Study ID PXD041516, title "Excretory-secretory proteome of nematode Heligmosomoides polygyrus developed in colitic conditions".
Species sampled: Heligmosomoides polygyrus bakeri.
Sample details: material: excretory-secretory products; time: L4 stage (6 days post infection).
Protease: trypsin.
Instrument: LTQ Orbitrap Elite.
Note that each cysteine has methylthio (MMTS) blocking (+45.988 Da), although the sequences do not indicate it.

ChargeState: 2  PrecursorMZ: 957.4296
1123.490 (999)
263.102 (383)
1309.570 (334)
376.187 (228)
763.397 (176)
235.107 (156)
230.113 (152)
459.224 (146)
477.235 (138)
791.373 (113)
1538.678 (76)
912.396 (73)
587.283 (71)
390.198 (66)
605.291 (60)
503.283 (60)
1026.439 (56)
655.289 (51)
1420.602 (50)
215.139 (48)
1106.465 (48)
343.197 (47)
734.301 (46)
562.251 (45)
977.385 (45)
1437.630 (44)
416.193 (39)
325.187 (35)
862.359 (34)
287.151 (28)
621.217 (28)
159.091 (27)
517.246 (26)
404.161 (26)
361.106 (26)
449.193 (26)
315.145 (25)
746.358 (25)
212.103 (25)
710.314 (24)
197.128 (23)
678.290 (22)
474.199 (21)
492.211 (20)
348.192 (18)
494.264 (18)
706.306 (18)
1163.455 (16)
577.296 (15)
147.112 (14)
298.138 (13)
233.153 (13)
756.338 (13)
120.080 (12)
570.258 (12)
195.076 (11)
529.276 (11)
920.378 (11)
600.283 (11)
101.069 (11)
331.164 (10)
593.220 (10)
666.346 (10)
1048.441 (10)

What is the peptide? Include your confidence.
DFITQWPNCPYLQDK
How sure: secure, 99%

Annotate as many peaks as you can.
120.080 = imm(F) | 147.112 = y1 | 159.091 = imm(W) | 197.128 = IT-H2O internal | 212.103 = PN internal | 215.139 = IT internal | 230.113 = TQ internal | 235.107 = a2 | 263.102 = b2 | 287.151 = QW-CO internal | 315.145 = QW internal | 325.187 = ITQ-H2O internal | 343.197 = ITQ internal | 348.192 = a3 | 376.187 = b3 | 390.198 = y3 | 416.193 = TQW internal | 459.224 = b4-H2O | 477.235 = b4 | 503.283 = y4 | 529.276 = ITQW internal | 562.251 = y9²⁺ | 577.296 = a5 | 587.283 = b5-H2O | 605.291 = b5 | 621.217 = PNCPY internal | 655.289 = y10²⁺ | 666.346 = y5 | 710.314 = y11-H2O²⁺ | 734.301 = PNCPYL internal | 763.397 = y6 | 791.373 = b6 | 912.396 = y7 | 1026.439 = y8 | 1106.465 = y9-NH3 | 1123.490 = y9 | 1309.570 = y10 | 1420.602 = y11-NH3 | 1437.630 = y11 | 1538.678 = y12

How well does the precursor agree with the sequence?
-2.2 ppm, based on a calculated m/z of 957.4317.

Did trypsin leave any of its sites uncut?
There are none.